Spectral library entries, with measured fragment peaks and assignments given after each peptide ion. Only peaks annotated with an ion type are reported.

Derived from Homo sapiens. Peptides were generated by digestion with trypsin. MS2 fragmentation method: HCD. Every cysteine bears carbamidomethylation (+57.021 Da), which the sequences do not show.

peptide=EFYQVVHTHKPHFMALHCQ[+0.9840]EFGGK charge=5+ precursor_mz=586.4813
```text
(110.072; 27) (Imm-H)
(120.081; 38) (Imm-F)
(129.103; 12) (y1-H2O)
(136.076; 100) (Imm-Y)
(147.113; 5) (y1)
(204.135; 5) (y2)
(249.124; 21) (a2)
(259.109; 8) (b2-H2O)
(261.156; 10) (y3)
(391.199; 5) (y4-NH3)
(408.225; 13) (y4)
(422.172; 6) (b3-H2O)
(439.198; 5) (int(FYQ))
(482.203; 7) (y8++)
(531.259; 5) (y22^5)
(537.263; 11) (y5)
(553.921; 11) (y14+++)
(618.304; 6) (b15+++)
(648.303; 5) (y6-H2O)
(675.989; 9) (y17+++)
(713.321; 7) (y12++)
(721.674; 12) (y18+++)
(754.698; 7) (y19+++)
(787.720; 12) (y20+++)
(826.339; 14) (y7)
(830.377; 14) (y14++)
(963.404; 6) (y8)
```
Confidence: secure

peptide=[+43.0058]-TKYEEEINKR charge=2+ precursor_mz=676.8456
```text
(136.076; 18) (Imm-Y)
(158.092; 3) (y1-NH3)
(175.119; 28) (y1)
(228.134; 14) (int(IN))
(256.129; 16) (b2-NH3)
(265.118; 7) (int(YE-CO))
(273.156; 22) (b2)
(293.113; 8) (int(YE))
(303.214; 4) (y2)
(400.231; 5) (y3-NH3)
(417.257; 8) (y3)
(419.191; 4) (b3-NH3)
(422.155; 3) (int(YEE))
(436.220; 4) (b3)
(450.233; 4) (y7-H2O++)
(459.239; 3) (y7++)
(530.341; 10) (y4)
(540.769; 12) (y8++)
(551.198; 4) (int(YEEE))
(604.817; 5) (y9++)
(659.384; 16) (y5)
(668.333; 4) (prec-NH3++)
(770.419; 3) (y6-H2O)
(771.397; 3) (y6-NH3)
(788.426; 30) (y6)
(899.458; 8) (y7-H2O)
(900.450; 3) (y7-NH3)
(917.468; 47) (y7)
(1062.523; 3) (y8-H2O)
(1063.509; 8) (y8-NH3)
(1080.532; 100) (y8)
```
Confidence: secure